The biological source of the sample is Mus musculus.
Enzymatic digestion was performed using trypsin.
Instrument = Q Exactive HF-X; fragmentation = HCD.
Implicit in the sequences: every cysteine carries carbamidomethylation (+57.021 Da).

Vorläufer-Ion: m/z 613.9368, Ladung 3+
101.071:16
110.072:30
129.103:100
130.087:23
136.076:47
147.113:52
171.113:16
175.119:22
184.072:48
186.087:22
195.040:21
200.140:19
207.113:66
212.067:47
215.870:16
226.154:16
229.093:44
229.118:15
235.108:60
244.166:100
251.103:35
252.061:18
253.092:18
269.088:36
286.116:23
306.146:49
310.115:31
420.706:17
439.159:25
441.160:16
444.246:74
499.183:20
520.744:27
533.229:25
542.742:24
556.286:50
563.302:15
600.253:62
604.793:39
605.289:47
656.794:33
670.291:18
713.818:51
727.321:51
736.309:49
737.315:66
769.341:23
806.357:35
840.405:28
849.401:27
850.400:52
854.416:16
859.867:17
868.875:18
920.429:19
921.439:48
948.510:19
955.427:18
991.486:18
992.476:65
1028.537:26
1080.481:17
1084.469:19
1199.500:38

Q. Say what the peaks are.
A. y1 +K (147.113); y2 +P (244.166); y5 +HCE (670.291); y6 +G (727.321); y7 +L (840.405); y7++ (420.706); y8 +D (955.427); y9 +E (1084.469); y9++ (542.742); y10 +D (1199.500); y10++ (600.253); y11++ +L (656.794); y12++ +N (713.818); y14++ +GQ (806.357); b2 +NN (229.093); b3 +G (286.116); y1-H2O (129.103); y1-NH3 (130.087); y2-H2O (226.154); y13-NH3++ (769.341); b2-NH3 (212.067); b3-NH3 (269.088); imm Q (101.071); imm H (110.072)

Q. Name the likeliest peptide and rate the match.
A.
* NNGQNLDEDLGHCEPK, 99%